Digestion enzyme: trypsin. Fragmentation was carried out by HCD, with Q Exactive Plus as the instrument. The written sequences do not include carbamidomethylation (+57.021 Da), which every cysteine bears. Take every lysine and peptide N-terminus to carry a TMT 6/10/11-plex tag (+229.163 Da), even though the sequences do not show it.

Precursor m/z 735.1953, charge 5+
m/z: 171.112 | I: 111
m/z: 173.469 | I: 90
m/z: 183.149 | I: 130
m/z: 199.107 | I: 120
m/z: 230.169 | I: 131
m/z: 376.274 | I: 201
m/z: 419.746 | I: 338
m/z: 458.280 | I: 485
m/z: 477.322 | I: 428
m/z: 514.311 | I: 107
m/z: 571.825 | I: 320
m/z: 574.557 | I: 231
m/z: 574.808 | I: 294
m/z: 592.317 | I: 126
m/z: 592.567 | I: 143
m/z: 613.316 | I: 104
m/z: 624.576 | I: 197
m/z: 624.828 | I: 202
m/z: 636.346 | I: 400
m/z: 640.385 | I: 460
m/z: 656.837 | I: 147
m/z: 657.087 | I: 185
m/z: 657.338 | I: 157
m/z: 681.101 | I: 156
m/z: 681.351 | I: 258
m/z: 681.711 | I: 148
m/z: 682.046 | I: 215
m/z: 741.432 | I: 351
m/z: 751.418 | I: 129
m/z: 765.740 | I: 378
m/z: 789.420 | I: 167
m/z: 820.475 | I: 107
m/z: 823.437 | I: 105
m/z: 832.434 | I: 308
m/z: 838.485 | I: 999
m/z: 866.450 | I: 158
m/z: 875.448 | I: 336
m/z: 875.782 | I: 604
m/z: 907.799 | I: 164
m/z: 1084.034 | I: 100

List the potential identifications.
* LDPKDDEPPPRPAGVHDAEEPLPTYTK, probability 0.99

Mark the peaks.
838.485 = y5 | 875.782 = b20+++ isotope | 458.280 = b2 | 640.385 = y3 | 477.322 = y2 | 636.346 = b7++ | 765.740 = b17+++ | 741.432 = y4 | 419.746 = y5++ | 875.448 = b20+++ | 571.825 = b6++ | 832.434 = b19+++ | 682.046 = b15+++ isotope | 376.274 = y1 | 789.420 = b18+++ | 907.799 = b21+++ | 681.711 = b15+++ | 230.169 = whole tag | 199.107 = int. PT | 171.112 = int. PT-CO | 514.311 = b5++ | 820.475 = y5-H2O

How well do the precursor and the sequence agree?
The error is -1.4 ppm, given a calculated m/z of 735.1963.

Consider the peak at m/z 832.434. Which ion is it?
m/z 832.434, ion b19+++, the first 19 residues (LDPKDDEPPPRPAGVHDAE), charge 3+.